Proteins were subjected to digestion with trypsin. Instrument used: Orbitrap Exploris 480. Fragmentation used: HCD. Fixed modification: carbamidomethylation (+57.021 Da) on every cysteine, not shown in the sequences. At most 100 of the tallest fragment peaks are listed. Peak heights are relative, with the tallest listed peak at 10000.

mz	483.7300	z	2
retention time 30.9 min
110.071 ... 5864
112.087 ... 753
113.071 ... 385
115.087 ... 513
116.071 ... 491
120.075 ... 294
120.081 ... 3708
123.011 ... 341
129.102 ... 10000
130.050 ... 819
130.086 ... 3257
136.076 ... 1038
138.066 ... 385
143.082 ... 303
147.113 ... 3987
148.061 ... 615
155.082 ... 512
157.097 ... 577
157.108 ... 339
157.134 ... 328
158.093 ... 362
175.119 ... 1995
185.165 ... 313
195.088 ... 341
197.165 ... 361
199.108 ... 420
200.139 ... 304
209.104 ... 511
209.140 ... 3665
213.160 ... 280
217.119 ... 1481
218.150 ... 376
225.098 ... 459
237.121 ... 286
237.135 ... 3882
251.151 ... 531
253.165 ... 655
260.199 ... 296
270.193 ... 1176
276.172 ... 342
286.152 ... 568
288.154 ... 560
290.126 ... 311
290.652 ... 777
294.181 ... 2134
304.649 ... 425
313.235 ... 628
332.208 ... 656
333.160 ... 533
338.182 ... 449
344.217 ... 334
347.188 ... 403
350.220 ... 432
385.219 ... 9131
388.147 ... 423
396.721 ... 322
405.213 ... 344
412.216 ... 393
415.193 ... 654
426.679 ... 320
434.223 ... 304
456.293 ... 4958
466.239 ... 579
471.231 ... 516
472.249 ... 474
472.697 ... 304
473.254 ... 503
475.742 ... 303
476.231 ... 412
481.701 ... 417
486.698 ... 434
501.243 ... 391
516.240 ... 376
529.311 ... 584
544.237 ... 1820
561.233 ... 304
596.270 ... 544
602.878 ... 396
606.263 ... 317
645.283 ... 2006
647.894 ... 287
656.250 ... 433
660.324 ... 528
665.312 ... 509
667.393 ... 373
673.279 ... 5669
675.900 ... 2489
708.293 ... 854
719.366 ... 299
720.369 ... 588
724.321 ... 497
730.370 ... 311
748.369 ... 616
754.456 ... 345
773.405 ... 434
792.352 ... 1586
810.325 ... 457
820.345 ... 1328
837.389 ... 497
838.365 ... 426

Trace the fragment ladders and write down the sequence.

The precursor at m/z 483.7300 with charge 2+ has a neutral mass of 965.445 Da.

b ladder (N-terminus first), start = proton (1.007):
b2 286.152: +285.145 = a mass that would fit E + R, or V + W
b3 415.193: +129.041 = E
b4 544.237: +129.044 = E
b5 673.279: +129.042 = E
b6 820.345: +147.066 = F
Last b ion to MH+ minus water: 128.10 = K

Sequence with mass gaps: {285.145}EEEFK.

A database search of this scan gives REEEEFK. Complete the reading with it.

285.145: RE, 285.144 by calculation
Peptide mass: 965.445 Da (calculated).

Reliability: 90%
Matched peaks: y1-H2O = 129.10 | b5 = 673.28 | y1 = 147.11 | immonium F = 120.08 | y1-NH3 = 130.09 | y2 = 294.18 | a5 = 645.28 | b4 = 544.24 | a6 = 792.35 | b6 = 820.35 | immonium R-NH3 = 112.09 | b3 = 415.19 | b2 = 286.15 | b5-NH3 = 656.25 | a4 = 516.24 | y3-H2O = 405.21 | y2-H2O = 276.17